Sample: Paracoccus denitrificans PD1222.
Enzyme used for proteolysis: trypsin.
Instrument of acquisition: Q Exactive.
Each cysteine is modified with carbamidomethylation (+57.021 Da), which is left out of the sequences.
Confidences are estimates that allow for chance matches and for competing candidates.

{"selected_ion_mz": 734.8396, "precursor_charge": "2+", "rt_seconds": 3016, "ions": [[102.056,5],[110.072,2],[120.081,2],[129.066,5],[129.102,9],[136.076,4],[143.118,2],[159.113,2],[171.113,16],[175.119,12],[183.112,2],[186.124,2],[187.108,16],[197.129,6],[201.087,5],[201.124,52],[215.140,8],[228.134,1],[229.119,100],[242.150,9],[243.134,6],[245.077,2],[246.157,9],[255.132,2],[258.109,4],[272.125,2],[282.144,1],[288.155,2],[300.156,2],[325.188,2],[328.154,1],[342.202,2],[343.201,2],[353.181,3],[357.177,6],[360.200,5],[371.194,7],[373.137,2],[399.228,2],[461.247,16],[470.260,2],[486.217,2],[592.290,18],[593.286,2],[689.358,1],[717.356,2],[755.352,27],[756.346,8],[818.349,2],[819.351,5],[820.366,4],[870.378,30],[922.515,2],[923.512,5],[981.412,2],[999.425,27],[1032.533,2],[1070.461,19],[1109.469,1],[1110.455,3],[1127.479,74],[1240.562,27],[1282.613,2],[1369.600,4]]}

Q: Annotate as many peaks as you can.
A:
175.119	y1 +R
246.157	y2 +A
360.200	y3 +N
461.247	y4 +T
592.290	y5 +M
755.352	y6 +Y
870.378	y7 +D
999.425	y8 +E
1070.461	y9 +A
1127.479	y10 +G
1240.562	y11 +I
1369.600	y12 +E
229.119	b2 +VE
342.202	b3 +I
399.228	b4 +G
470.260	b5 +A
981.412	y8-H2O
1110.455	y10-NH3
201.124	a2
129.066	GA internal
143.118	IG-CO internal
171.113	IG internal
201.087	AE internal
215.140	EI-CO internal
242.150	IGA internal
243.134	EI internal
245.077	ED internal
258.109	GAE internal
282.144	EIG-H2O internal
300.156	EIG internal
371.194	EIGA internal
373.137	GAED internal
102.056	immonium E
136.076	immonium Y

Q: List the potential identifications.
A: VEIGAEDYMTNAR
Reliability: confident
Other contenders: none found